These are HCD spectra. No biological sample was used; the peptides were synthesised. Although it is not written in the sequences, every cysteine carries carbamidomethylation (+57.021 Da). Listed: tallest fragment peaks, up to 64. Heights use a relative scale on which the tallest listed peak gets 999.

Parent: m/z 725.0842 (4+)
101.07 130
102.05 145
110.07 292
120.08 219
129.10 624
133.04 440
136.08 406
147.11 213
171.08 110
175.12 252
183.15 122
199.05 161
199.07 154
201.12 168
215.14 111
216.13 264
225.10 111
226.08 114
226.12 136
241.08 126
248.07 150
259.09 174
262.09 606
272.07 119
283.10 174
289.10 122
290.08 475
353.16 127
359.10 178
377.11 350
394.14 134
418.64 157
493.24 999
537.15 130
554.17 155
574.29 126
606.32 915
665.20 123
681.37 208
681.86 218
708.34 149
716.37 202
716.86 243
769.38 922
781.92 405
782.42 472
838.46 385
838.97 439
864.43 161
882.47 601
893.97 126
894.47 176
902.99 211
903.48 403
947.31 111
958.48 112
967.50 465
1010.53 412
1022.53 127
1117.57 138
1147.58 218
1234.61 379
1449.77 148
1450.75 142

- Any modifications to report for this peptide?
  Nope.

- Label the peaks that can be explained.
  175.12 [y1], 493.24 [y5], 606.32 [y6], 769.38 [y7], 882.47 [y8], 1010.53 [y9], 1147.58 [y10], 574.29 [y10++], 1234.61 [y11], 681.86 [y12++], 781.92 [y14++], 838.46 [y15++], 902.99 [y16++], 967.50 [y17++], 290.08 [b2], 377.11 [b3], 537.15 [b4], 665.20 [b5], 716.37 [y13-H2O++], 716.86 [y13-NH3++], 893.97 [y16-H2O++], 894.47 [y16-NH3++], 958.48 [y17-H2O++], 1022.53 [y18-H2O++], 272.07 [b2-H2O], 359.10 [b3-H2O], 947.31 [b8-NH3], 133.04 [a1], 262.09 [a2], 201.12 [internal IS], 216.13 [internal SK], 225.10 [internal SH], 241.08 [internal EE-H2O], 248.07 [internal SC], 259.09 [internal EE], 289.10 [internal CQ], 353.16 [internal SHQ], 101.07 [imm Q], 102.05 [imm E], 110.07 [imm H], 136.08 [imm Y], 782.42 [y14++ 13C], 838.97 [y15++ 13C]

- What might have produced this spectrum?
  CESCQNGQEELISKSHQLYLGSSSR
Reliability: 99%

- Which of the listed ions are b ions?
  b2, b3, b4 and b5.

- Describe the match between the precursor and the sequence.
  Theoretical m/z 725.0843; mass error -0.1 ppm.

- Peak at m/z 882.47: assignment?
  m/z 882.47 represents y8, namely the last 8 residues (LYLGSSSR), charge 1+.